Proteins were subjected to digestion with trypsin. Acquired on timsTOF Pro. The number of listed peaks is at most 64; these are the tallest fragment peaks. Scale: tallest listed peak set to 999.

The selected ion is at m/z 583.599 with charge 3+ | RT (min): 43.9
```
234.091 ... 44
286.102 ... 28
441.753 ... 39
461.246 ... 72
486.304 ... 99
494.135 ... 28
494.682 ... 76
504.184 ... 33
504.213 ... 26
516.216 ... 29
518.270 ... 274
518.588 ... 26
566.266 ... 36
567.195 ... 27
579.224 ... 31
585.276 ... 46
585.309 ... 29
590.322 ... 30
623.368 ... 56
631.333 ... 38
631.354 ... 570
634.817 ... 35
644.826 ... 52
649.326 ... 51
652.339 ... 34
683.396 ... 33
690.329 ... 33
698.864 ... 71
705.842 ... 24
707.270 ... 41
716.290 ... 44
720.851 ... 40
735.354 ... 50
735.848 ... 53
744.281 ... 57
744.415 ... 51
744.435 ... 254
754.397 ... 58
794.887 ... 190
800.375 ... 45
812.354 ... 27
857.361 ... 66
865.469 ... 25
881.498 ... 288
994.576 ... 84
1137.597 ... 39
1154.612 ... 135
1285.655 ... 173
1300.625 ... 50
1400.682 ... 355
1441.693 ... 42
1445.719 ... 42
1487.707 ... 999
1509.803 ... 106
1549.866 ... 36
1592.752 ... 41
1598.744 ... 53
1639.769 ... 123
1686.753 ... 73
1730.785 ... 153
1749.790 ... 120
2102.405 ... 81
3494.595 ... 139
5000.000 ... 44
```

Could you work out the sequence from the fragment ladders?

The precursor at m/z 583.599 with charge 3+ has a neutral mass of 1747.775 Da.

The y ions, taken from the C-terminus, build up from water plus a proton (19.018):
y(n) 461.246: +442.228 = a gap, left open
y(n) 518.270: +57.024 = G
y(n) 631.354: +113.084 = L/I
y(n) 744.435: +113.081 = L/I
y(n) 881.498: +137.063 = H
y(n) 994.576: +113.078 = L/I
y(n) 1154.612: +160.036 = C(+57.02)
y(n) 1285.655: +131.043 = M
y(n) 1400.682: +115.027 = D
y(n) 1487.707: +87.025 = S
Subtracting the last y ion from MH+: 261.08 = possibly C(+57.02) + T, or M(+15.99) + N (order not shown)

So far the sequence reads <261.08>SDMC[+57.0215]LHLLG<442.228>, with masses in place of the unread parts. Mass does not tell L from I, so L stands for either.

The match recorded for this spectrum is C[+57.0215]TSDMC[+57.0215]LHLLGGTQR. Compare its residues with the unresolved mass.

- C[+57.0215]T: calculated 261.078, observed 261.08
- GTQR: calculated 442.229, observed 442.228
Its calculated mass is 1747.780 Da, and the precursor gives 1747.775.

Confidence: 99%
Marked peaks: 461.25 y4 | 518.27 y5 | 631.35 y6 | 744.44 y7 | 881.50 y8 | 994.58 y9 | 1154.61 y10 | 1285.66 y11 | 1400.68 y12 | 1487.71 y13 | 794.89 y14²⁺ | 1137.60 y10-NH3 | 634.82 y11-NH3²⁺ | 735.35 y13-H2O²⁺ | 735.85 y13-NH3²⁺ | 234.09 a2 | 494.14 SDMC[+57.0215] internal